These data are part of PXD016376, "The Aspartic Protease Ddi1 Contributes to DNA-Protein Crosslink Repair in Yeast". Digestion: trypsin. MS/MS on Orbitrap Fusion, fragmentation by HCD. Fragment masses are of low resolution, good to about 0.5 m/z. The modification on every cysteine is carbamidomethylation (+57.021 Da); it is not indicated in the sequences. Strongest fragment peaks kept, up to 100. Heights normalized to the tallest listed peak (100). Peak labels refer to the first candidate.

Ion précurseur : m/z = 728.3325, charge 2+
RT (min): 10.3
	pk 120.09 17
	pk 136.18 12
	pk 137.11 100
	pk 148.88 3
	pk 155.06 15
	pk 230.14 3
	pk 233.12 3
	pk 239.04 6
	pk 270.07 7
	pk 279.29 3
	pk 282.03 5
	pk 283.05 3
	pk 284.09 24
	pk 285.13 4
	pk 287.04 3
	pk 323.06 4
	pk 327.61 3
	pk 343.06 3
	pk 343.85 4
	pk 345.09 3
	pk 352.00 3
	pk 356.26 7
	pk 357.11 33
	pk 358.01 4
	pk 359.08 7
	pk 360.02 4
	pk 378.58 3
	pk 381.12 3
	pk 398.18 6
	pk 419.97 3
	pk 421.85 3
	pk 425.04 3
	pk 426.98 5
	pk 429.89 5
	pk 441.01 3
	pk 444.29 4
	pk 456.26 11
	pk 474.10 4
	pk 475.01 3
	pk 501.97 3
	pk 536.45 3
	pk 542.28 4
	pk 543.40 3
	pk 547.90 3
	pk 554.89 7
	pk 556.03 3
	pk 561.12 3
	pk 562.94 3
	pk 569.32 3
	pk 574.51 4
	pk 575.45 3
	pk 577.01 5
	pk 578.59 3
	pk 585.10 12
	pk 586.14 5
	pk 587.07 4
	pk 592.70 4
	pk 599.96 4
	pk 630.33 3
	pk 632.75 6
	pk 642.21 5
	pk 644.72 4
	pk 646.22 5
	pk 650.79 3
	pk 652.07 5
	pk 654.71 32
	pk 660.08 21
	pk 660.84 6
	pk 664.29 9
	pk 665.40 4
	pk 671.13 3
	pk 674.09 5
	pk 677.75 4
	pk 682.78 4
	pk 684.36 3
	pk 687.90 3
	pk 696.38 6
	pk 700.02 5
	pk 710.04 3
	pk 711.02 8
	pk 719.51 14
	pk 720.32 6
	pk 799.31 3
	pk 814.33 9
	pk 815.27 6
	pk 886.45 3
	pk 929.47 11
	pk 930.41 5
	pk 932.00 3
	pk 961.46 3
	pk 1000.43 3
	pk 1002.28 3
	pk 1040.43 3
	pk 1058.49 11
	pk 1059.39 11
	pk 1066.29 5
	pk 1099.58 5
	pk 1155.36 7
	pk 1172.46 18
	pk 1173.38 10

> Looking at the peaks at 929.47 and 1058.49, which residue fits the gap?
A gap of 129.02 fits glutamate (E), residue mass 129.04.

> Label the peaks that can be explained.
y1 155.06, y2 270.07, y3 357.11, y4 456.26, y5 585.10, y7 814.33, y8 929.47, y9 1058.49, y10 1172.46, y11^2+ 654.71, b2 284.09, b3 398.18, b5 642.21, b8 1000.43, y1-18 137.11, y9-18 1040.43, y10-17 1155.36, b3-17 381.12, precursor-18^2+ 719.51, y3 M+1 358.01, y5 M+1 586.14, y7 M+1 815.27, y8 M+1 930.41, y10 M+1 1173.38

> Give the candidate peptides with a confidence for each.
1) FK[+8.0142]NEDNDEVSDK[+8.0142] (99%)

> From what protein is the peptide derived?
Catalase T (CTT1, P06115), residues 425 to 436.